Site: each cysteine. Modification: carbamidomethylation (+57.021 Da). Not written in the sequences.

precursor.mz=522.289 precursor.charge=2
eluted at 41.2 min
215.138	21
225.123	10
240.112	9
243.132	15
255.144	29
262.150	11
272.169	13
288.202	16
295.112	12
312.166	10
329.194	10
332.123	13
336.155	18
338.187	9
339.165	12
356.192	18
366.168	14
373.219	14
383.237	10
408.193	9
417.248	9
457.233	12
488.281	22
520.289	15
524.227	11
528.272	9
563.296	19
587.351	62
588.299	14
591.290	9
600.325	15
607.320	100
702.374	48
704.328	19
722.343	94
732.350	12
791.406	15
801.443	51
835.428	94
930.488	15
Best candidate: LEVDVAELR 99%
PTMs: none
Chemical formula: C45H78N12O16
Monoisotopic mass: 1042.5659 Da
Share of listed intensity explained: 31%
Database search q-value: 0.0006
Observed mass: 1042.563 Da
Residues whose order the peaks leave open: L8-R9
Fragment annotation: a2+ 215.138 | b2-H2O+ 225.123 | b2+ 243.132 | y2+ 288.202 | y3+ 417.248 | b4+ 457.233 | y4+ 488.281 | y5+ 587.351 | y6+ 702.374 | y7+ 801.443 | y8+ 930.488

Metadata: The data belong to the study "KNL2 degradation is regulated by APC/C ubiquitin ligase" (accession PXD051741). The analysed material came from Arabidopsis thaliana. Sample conditions: extract: IgG bead affinity purification, in-gel tryptic digest. Enzyme: trypsin. Which instrument? maXis.